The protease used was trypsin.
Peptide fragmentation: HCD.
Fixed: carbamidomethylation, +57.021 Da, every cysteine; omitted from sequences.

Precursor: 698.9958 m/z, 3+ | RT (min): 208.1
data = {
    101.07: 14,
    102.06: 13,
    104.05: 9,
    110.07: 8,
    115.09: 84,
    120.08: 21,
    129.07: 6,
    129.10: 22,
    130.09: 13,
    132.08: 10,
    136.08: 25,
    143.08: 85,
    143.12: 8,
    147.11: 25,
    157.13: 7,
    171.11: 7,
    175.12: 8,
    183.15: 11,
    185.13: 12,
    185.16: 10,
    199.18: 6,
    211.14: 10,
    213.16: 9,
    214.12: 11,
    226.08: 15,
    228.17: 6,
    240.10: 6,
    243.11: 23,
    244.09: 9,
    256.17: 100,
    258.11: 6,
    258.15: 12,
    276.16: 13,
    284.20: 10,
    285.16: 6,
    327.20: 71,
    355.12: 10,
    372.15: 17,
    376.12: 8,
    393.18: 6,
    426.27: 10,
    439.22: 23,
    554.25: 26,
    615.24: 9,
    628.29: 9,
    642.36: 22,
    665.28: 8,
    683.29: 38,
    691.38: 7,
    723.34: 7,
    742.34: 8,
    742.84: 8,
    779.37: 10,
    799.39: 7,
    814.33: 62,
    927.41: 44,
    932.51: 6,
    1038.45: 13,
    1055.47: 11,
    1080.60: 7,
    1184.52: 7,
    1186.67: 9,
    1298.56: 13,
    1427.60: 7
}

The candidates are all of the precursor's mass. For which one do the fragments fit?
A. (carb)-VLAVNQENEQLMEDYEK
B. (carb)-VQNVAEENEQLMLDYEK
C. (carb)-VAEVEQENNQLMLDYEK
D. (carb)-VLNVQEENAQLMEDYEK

A, which is (carb)-VLAVNQENEQLMEDYEK. Counting the matched b and y ions gives 15 for A, 7 for B, 7 for C and 10 for D.

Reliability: 99%
Peaks accounted for:
y_1	147.11
y_2	276.16
y_3	439.22
y_4	554.25
y_5	683.29
y_6	814.33
y_7	927.41
y_8	1055.47
y_9	1184.52
y_10	1298.56
y_11	1427.60
b_1	143.08
b_2	256.17
b_3	327.20
b_4	426.27
y_1-H2O	129.10
y_1-NH3	130.09
y_2-H2O	258.15
y_5-H2O	665.28
y_8-NH3	1038.45
a_1	115.09
a_2	228.17
int AV-CO	143.12
int LA-CO	157.13
int AV	171.11
int LA	185.13
int VN	214.12
int EN-H2O	226.08
int QE-H2O	240.10
int NQ	243.11
int EN	244.09
int QE	258.11
int LAV	284.20
int AVN	285.16
int NQE	372.15
int MED	376.12
imm(Q)	101.07
imm(E)	102.06
imm(M)	104.05
imm(Y)	136.08